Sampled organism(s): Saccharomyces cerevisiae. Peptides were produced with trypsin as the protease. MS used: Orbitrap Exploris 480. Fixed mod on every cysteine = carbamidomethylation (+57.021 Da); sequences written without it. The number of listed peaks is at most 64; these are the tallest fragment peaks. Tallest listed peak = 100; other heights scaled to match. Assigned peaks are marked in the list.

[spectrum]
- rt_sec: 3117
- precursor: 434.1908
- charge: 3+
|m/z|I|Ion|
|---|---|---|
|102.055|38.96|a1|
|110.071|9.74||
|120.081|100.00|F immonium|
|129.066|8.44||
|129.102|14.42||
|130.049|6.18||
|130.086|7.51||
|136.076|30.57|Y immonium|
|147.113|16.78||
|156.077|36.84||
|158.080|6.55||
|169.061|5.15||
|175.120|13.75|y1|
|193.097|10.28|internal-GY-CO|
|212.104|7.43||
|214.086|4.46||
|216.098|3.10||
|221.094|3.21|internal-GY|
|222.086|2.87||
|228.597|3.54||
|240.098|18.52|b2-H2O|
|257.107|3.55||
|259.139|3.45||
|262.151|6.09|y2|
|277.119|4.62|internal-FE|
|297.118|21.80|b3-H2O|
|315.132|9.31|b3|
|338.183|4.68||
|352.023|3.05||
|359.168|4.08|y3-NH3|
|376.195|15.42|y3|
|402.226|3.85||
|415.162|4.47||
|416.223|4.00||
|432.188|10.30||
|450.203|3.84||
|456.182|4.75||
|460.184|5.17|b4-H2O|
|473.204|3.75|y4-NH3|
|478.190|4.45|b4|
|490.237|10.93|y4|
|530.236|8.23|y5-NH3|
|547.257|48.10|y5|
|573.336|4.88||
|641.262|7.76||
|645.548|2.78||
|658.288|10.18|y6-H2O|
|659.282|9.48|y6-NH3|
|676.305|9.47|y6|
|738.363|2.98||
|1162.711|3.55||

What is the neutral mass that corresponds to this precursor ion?
Multiplying (m/z − 1.00728) by 3 gives a neutral mass of 1299.551 Da.

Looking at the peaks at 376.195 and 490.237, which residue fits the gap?
The step is 114.042; asparagine (N) has residue mass 114.043 and matches it.

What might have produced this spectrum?
EQGYFEGNNSR
Reliability: 99%

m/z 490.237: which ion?
The ion y4 accounts for m/z 490.237: the last 4 residues (NNSR), charge 1+.

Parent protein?
Mitochondrial inner membrane m-AAA protease component YTA12 (YTA12, P40341), residues 142 to 152.